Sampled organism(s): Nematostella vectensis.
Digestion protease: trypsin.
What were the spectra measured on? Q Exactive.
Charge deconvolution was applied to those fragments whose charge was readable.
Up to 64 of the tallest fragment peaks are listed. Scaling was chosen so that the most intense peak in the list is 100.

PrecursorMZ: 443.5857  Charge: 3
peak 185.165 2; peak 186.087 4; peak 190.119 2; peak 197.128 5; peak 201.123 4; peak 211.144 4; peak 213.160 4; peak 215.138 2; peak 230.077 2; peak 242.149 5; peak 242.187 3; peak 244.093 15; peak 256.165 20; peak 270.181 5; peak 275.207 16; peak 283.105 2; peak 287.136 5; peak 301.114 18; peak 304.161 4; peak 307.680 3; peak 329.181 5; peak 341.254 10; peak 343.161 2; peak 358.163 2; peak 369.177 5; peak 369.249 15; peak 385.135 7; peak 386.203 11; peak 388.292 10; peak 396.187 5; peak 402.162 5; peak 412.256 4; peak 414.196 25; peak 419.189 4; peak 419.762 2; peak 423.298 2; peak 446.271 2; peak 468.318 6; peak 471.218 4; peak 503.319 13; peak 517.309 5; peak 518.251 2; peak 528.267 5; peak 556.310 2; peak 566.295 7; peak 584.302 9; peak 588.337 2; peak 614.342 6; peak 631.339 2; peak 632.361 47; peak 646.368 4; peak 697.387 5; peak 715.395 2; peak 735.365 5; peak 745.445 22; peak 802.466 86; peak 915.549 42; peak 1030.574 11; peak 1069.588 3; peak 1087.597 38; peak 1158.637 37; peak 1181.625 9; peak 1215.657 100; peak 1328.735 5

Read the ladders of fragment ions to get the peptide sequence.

The precursor's neutral mass is 1327.735 Da, given m/z 443.5857 and charge 3+.

Reading from the C-terminal end, the y series starts at water plus a proton (19.018):
y2 275.207: +256.189 = a gap consistent with K + K
y3 388.292: +113.085 = L/I
y4 503.319: +115.027 = D
y5 632.361: +129.042 = E
y6 745.445: +113.084 = L/I
y7 802.466: +57.021 = G
y8 915.549: +113.083 = L/I
y9 1030.574: +115.025 = D
y10 1087.597: +57.023 = G
y11 1158.637: +71.040 = A
y12 1215.657: +57.020 = G
Beyond the last y ion, up to the whole peptide (MH+): 113.09 = L/I

b-ion series, N-terminus onward, starting at 1.007 (a proton):
b ion 242.149: +241.142 = tentatively L/I + Q, order unknown
b ion 414.196: +172.047 = tentatively D + G, order unknown
b ion 584.302: +170.106 = tentatively A + V, or G + L/I, order unknown
b ion 697.387: +113.085 = L/I

Reading, N- to C-terminus: LGAGDLGLEDL[256.189] (unresolved stretches are given as masses). Mass does not tell L from I, so L stands for either.

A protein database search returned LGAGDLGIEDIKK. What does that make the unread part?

256.189 Da is KK, whose residues add up to 256.190.
Whole peptide: calculated 1327.735 Da, measured 1327.735.

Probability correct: 99%
Peak assignments: 186.087 (int GAG) | 242.149 (b3) | 242.187 (int IK) | 244.093 (int AGD) | 275.207 (y2) | 301.114 (int GAGD) | 307.680 (y5-H2O++) | 343.161 (int GDLG) | 358.163 (int IED) | 386.203 (a5) | 388.292 (y3) | 396.187 (b5-H2O) | 414.196 (b5) | 503.319 (y4) | 556.310 (a7) | 566.295 (b7-H2O) | 584.302 (b7) | 632.361 (y5) | 697.387 (b8) | 745.445 (y6) | 802.466 (y7) | 915.549 (y8) | 1030.574 (y9) | 1069.588 (y10-H2O) | 1087.597 (y10) | 1158.637 (y11) | 1215.657 (y12) | 1328.735 (p)